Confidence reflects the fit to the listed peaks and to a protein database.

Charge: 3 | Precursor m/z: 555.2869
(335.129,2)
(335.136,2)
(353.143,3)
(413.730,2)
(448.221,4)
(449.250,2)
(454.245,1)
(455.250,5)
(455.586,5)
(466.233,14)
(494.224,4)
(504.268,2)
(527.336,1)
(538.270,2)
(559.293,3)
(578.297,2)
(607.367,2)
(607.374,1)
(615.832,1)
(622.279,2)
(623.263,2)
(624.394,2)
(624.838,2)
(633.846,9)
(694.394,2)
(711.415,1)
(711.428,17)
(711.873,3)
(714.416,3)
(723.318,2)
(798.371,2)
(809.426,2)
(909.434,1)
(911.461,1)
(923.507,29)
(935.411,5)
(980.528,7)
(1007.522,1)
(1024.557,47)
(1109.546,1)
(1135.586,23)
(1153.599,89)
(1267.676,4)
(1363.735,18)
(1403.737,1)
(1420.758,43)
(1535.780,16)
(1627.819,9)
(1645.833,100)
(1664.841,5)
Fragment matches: 624.39 y5, 711.43 y6, 413.73 y7^2+, 923.51 y8, 1024.56 y9, 1153.60 y10, 633.85 y11^2+, 1363.74 y12, 455.25 y12^3+, 1420.76 y13, 1535.78 y14, 607.37 y5-NH3, 694.39 y6-NH3, 809.43 y7-NH3, 1007.52 y9-NH3, 504.27 y9-NH3^2+, 1135.59 y10-H2O, 624.84 y11-H2O^2+, 1403.74 y13-NH3, 494.22 b5-NH3, 622.28 b6-H2O, 623.26 b6-NH3, 935.41 b9-H2O, 455.59 y12^3+ isotope
Sequences that fit:
- QDGPIETPDSPVRPR | near certain
Modified residues: none; Monoisotopic mass: 1662.8325 Da; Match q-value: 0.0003; Measured neutral mass: 1662.839 Da; Stretches of unproven order: P11-R15

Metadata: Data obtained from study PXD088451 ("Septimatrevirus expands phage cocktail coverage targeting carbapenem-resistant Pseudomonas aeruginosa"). Digestion was done with trypsin. Recorded on timsTOF HT.